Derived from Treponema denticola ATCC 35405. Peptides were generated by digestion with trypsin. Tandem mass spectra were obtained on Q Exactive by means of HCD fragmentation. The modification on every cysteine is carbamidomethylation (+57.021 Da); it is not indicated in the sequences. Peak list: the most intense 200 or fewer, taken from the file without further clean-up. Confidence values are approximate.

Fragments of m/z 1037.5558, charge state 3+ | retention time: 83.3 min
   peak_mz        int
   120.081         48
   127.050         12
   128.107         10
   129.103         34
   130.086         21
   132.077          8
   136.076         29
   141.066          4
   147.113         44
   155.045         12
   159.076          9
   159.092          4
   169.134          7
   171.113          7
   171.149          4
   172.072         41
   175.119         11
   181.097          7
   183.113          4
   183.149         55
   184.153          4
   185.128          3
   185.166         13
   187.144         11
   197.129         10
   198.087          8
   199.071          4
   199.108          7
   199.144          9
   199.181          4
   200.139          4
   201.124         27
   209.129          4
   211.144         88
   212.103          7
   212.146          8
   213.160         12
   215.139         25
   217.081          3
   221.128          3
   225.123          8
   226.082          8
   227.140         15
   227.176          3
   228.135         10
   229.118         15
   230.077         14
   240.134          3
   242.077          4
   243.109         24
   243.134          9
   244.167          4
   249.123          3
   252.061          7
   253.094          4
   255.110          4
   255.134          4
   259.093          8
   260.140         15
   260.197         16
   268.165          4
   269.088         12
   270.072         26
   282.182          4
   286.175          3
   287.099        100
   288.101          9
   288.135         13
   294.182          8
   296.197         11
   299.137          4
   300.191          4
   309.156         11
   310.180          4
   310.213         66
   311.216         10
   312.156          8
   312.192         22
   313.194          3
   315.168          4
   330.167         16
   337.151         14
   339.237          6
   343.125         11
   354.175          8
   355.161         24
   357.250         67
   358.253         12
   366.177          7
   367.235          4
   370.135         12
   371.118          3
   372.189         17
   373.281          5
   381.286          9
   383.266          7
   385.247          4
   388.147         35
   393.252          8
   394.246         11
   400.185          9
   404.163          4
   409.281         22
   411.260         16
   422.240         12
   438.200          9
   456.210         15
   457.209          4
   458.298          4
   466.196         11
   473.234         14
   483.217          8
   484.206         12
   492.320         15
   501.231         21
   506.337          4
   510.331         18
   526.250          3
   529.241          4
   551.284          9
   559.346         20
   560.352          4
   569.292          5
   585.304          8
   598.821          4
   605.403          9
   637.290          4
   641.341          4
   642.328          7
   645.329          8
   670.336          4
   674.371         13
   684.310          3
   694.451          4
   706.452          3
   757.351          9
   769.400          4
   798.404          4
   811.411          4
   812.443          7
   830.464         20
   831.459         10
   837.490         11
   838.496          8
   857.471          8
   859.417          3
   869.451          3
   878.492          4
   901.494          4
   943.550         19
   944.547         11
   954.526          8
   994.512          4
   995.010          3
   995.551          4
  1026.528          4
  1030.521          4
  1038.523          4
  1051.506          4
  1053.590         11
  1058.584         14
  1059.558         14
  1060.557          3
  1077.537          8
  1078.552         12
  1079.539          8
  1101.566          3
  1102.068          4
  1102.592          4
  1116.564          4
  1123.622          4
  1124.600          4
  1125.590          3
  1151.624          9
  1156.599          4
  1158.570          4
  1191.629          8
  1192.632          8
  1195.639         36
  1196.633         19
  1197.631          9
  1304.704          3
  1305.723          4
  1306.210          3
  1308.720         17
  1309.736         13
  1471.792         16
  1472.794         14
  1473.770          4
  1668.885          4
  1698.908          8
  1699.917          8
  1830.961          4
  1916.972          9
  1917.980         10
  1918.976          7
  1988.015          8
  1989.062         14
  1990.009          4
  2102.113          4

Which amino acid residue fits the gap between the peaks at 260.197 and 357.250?
Gap: 97.053 | Match: proline (P) | Residue mass: 97.053

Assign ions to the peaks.
m/z 147.11: y1
m/z 260.20: y2
m/z 357.25: y3
m/z 458.30: y4
m/z 559.35: y5
m/z 674.37: y6
m/z 830.46: y8
m/z 943.55: y9
m/z 1058.58: y10
m/z 1195.64: y11
m/z 1308.72: y12
m/z 1471.79: y13
m/z 1698.91: y15
m/z 1916.97: y17
m/z 1988.02: y18
m/z 994.51: y18²⁺
m/z 1305.72: y24²⁺
m/z 172.07: b2
m/z 287.10: b3
m/z 400.19: b4
m/z 501.23: b5
m/z 129.10: y1-H2O
m/z 130.09: y1-NH3
m/z 339.24: y3-H2O
m/z 155.05: b2-NH3
m/z 269.09: b3-H2O
m/z 270.07: b3-NH3
m/z 483.22: b5-H2O
m/z 484.21: b5-NH3
m/z 1473.77: b28-H2O²⁺
m/z 372.19: a4
m/z 473.23: a5
m/z 268.17: TLA-H2O internal
m/z 282.18: VVT-H2O internal
m/z 286.18: TLA internal
m/z 294.18: ITP-H2O internal
m/z 300.19: VVT internal
m/z 310.21: PLV internal
m/z 312.16: DIT-H2O internal
m/z 312.19: ITP internal
m/z 330.17: DIT internal
m/z 366.18: LHD internal
m/z 385.25: VTLA internal
m/z 404.16: ASMN internal
m/z 409.28: PLVV internal
m/z 411.26: TPLV internal
m/z 510.33: PLVVT internal
m/z 529.24: YLHD internal
m/z 136.08: imm(Y)
m/z 288.10: b3+i
m/z 311.22: PLV internal+i
m/z 313.19: ITP internal+i
m/z 358.25: y3+i
m/z 560.35: y5+i
m/z 944.55: y9+i
m/z 995.01: y18²⁺+i
m/z 1196.63: y11+i
m/z 1197.63: y11+2i
m/z 1472.79: y13+i
m/z 1699.92: y15+i
m/z 1917.98: y17+i
m/z 1918.98: y17+2i

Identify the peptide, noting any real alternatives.
GNDITPLVVTLASMNLYLHDIGVDTTPIK
ID confidence: 0.99
Lower-ranked matches: none

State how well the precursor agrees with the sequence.
m/z (calc) = 1037.5529; error = +2.8 ppm.

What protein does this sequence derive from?
site-specific DNA-methyltransferase (adenine-specific) (hsdM-2, Q73J30), residues 215 to 243.

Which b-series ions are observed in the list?
b2, b3, b4 and b5.

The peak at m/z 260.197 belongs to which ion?
Assignment for m/z 260.197: y2, i.e. the last 2 residues (IK), charge 1+.